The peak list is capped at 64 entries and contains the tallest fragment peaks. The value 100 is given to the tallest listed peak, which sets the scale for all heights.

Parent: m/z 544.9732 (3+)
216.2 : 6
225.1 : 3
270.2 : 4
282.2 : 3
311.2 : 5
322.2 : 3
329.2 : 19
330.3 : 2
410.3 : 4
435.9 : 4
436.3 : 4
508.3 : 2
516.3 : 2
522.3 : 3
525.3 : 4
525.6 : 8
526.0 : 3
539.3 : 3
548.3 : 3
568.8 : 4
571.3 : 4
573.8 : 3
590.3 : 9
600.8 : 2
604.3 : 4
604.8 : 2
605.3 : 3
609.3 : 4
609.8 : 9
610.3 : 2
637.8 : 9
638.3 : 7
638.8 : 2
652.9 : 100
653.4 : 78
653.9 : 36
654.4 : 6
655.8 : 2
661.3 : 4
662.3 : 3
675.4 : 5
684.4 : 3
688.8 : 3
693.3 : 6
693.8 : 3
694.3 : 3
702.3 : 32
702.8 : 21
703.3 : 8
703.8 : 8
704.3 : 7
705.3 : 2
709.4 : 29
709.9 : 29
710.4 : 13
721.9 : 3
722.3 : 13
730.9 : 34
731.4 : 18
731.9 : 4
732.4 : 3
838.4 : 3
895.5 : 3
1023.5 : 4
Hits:
1. SKIPALQGSTKSPRY (99%)
PTMs: none
Precursor error: -1.1 ppm
Cleavages seen: 8 of 14
Taxon: Homo sapiens
Assigned peaks:
y4	522.3
y7	838.4
y8	895.5
y9	1023.5
y10^2	568.8
y11^2	604.3
y12^2	652.9
y13^2	709.4
b2	216.2
b3	329.2
b3-H2O	311.2

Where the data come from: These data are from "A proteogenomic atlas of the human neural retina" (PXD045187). The sample originates from Homo sapiens. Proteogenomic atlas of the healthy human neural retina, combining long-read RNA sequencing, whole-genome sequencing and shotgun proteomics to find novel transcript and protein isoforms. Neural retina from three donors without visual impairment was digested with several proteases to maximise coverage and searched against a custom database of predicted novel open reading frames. The sample: material: neural retina; clinical group: healthy (no visual impairment). Protease: chymotrypsin. The peptides were measured on timsTOF Pro 2. Low-resolution MS/MS; allow 0.5 m/z on fragment masses.